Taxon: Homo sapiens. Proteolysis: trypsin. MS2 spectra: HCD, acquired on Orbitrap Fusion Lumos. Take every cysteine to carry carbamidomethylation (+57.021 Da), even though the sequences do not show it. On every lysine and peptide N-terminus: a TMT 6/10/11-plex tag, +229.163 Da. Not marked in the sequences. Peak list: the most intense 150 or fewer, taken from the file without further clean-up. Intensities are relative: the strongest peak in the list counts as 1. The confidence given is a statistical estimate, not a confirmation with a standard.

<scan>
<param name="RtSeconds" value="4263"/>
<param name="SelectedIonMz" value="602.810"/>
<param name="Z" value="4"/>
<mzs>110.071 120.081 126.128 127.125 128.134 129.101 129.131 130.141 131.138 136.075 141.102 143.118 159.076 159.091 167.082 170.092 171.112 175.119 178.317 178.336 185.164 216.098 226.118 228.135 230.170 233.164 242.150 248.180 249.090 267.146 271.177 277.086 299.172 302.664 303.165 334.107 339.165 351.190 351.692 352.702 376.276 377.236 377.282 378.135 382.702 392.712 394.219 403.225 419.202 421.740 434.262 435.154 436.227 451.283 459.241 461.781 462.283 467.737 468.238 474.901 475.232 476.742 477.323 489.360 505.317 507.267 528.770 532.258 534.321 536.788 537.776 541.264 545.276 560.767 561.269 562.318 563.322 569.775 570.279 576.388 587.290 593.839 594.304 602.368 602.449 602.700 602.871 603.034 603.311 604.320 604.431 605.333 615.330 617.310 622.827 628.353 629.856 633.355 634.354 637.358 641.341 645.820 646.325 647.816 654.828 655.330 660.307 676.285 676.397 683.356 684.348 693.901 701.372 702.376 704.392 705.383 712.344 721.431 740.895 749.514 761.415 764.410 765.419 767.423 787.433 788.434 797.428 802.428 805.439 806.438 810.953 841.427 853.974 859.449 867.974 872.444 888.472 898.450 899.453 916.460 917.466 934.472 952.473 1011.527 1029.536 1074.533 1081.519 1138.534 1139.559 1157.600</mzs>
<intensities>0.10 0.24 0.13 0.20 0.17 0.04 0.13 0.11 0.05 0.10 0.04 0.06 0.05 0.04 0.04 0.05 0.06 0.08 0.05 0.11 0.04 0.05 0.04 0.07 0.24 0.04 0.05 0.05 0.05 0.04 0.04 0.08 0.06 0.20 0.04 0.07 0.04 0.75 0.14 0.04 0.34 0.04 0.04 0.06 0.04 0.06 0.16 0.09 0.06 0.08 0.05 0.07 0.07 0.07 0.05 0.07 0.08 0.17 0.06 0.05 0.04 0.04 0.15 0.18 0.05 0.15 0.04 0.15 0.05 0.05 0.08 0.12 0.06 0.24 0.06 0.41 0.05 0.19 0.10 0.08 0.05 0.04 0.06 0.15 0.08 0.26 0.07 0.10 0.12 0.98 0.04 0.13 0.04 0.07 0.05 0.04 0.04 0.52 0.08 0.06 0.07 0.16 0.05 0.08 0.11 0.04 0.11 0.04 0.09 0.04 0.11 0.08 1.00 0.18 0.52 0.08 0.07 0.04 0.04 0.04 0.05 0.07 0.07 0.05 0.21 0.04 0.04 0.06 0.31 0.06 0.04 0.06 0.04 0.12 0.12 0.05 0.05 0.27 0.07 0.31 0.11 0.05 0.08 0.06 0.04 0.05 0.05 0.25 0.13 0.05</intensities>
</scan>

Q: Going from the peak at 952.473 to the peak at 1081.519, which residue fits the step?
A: It works out to 129.046, which fits glutamate (E) (residue mass 129.043).

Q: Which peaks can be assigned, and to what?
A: 175.119 y1, 436.227 y3, 507.267 y4, 302.664 y5++, 701.372 y6, 351.190 y6++, 802.428 y7, 859.449 y8, 916.460 y9, 1029.536 y10, 1157.600 y12, 377.236 b1, 434.262 b2, 562.318 b3, 633.355 b4, 704.392 b5, 805.439 b6, 952.473 b7, 1081.519 b8, 1138.534 b9, 419.202 y3-NH3, 587.290 y5-NH3, 684.348 y6-NH3, 392.712 y7-H2O++, 841.427 y8-H2O, 898.450 y9-H2O, 1011.527 y10-H2O, 787.433 b6-H2O, 888.472 b7-CH4SO, 934.472 b7-H2O, 1074.533 b9-CH4SO, 534.321 a3, 676.397 a5, 143.118 int GI-CO, 159.076 int GT, 171.112 int GI, 216.098 int GGT, 228.135 int GIG, 242.150 int IGA, 249.090 int TM(+15.99), 277.086 int M(+15.99)E, 299.172 int GIGA, 334.107 int M(+15.99)EG, 378.135 int TM(+15.99)E, 435.154 int TM(+15.99)EG, 120.081 imm. F, 230.170 cleaved tag, 126.128 reporter ion, 127.125 reporter ion, 128.134 reporter ion, 129.131 reporter ion, 130.141 reporter ion, 131.138 reporter ion, 303.165 y5++ isotope, 351.692 y6++ isotope, 563.322 b3 isotope, 634.354 b4 isotope, 702.376 y6 isotope, 788.434 b6-H2O isotope, 806.438 b6 isotope, 899.453 y9-H2O isotope, 917.466 y9 isotope

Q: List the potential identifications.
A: FGQAATM(+15.99)EGIGAIGGTPPAFNR, probability 99%

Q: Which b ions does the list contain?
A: b1, b2, b3, b4, b5, b6, b7, b8 and b9.

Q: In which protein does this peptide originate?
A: Non-POU domain-containing octamer-binding protein (NONO, Q15233), residues 435 to 456.